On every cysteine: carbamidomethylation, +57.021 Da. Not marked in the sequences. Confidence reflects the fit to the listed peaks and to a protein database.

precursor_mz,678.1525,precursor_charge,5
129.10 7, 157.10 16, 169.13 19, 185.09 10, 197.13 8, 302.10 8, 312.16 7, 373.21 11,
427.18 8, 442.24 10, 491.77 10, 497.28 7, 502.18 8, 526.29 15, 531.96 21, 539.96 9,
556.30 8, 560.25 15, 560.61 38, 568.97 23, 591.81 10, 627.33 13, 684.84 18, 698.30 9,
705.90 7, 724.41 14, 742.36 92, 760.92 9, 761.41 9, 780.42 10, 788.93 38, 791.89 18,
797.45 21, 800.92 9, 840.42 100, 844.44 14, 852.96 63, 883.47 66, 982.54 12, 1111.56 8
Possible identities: {"[Carbamyl]-LKGGTKKGKPNIGQEQPVDDAAEVPQREPEK": "fairly confident, 90%"}
PTMs: carbamylation on the N-terminus; Elemental formula: C144H240N44O50; Mass error: -9.7 ppm; Bonds covered: 11 of 30; Protein: Protein OS-9 (OS9, Q13438); Residues: 372-402; Protein's organism: Homo sapiens
Marked peaks:
373.21,y3 +PEK
883.47,y7
442.24,y7++
982.54,y8 +V
491.77,y8++
556.30,y9++ +E
591.81,y10++ +A
627.33,y11++ +A
684.84,y12++ +D
742.36,y13++ +D
791.89,y14++ +V
840.42,y15++ +P
560.61,y15+++
157.10,b1 +[Carbamyl]-L
129.10,a1
169.13,internal PV-CO
197.13,internal PV
302.10,internal DDA
312.16,internal PVD
427.18,internal PVDD

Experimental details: Sample organism: Homo sapiens. Fragmentation mode: HCD.